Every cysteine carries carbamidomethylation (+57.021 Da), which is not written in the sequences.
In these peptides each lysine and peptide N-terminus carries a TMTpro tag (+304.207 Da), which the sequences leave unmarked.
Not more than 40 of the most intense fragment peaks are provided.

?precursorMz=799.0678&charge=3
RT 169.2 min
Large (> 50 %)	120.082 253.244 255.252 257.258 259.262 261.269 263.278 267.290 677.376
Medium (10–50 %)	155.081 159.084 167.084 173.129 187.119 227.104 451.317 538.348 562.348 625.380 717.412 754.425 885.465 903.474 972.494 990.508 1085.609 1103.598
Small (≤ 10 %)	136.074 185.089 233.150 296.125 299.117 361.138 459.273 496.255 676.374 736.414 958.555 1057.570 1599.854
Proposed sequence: GSLDPESIFEMMESSK
Assignment confidence: 0.99
Modified residues: only the fixed ones | Molecular formula: C91[13C]14H169N19[15N]4O35S2 | Calculated monoisotopic mass: 2394.1944 Da | Share of listed intensity explained: 32% | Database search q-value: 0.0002 | Precursor neutral mass: 2394.182 Da | Order taken from the database: G1-L3, P5-E6, F9-M11
Labelled peaks:
immonium F 120.082
y1 451.317
y2 538.348
b3 562.348
y3 625.380
b4 677.376
y4-H2O 736.414
y4 754.425
y5 885.465
b6 903.474
b7-H2O 972.494
b7 990.508
b8 1103.598

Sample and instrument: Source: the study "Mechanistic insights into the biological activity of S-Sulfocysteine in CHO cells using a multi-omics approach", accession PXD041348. Sample source (organism): Cricetulus griseus. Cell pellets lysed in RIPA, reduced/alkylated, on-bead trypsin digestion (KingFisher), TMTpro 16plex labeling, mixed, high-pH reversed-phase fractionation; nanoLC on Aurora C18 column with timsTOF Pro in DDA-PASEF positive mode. The protease here was trypsin. Source instrument: timsTOF Pro.